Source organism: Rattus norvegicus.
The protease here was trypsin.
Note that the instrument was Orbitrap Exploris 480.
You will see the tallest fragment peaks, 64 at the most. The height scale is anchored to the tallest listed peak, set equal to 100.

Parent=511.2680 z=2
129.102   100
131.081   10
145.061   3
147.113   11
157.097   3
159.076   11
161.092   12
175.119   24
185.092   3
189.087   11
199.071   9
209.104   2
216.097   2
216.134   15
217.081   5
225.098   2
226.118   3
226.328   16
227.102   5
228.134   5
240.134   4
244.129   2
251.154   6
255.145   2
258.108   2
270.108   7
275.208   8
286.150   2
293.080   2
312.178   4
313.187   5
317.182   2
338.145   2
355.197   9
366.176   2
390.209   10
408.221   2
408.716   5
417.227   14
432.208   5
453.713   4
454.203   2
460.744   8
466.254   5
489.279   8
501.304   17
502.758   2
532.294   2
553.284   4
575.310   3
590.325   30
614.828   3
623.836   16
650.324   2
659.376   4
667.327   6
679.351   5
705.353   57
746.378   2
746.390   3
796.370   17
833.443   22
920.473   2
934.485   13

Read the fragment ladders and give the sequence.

At charge 2+, a precursor m/z of 511.2680 gives a neutral mass of 1020.521 Da.

y ions in order from the C-terminus, measured from water plus a proton (19.018):
y1 175.119: +156.101 = R
y3 390.209: +215.090 = maybe N + T, or Q + S; order not shown
y4 489.279: +99.070 = V
y5 590.325: +101.046 = T
y6 705.353: +115.028 = D
y7 833.443: +128.090 = K
y8 920.473: +87.030 = S
How far from the last y ion to MH+? 101.06 = T

b-ion series, N-terminus onward, starting at 1.007 (a proton):
b2 189.087: +188.080 = maybe G + M, or S + T; order not shown
b3 317.182: +128.095 = K
b4 432.208: +115.026 = D

Putting the steps together: TSKDTV{215.090}R. This is not a full sequence.

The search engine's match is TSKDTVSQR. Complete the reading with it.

Gap 215.090 -> SQ (215.091)
Its calculated mass is 1020.520 Da, and the precursor gives 1020.521.

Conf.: confident
Explained peaks: {"175.119": "y1", "390.209": "y3", "489.279": "y4", "590.325": "y5", "705.353": "y6", "833.443": "y7", "417.227": "y7++", "920.473": "y8", "460.744": "y8++", "189.087": "b2", "317.182": "b3", "432.208": "b4", "286.150": "y2-NH3", "408.221": "y7-H2O++", "408.716": "y7-NH3++", "161.092": "a2", "502.758": "precursor-NH3++"}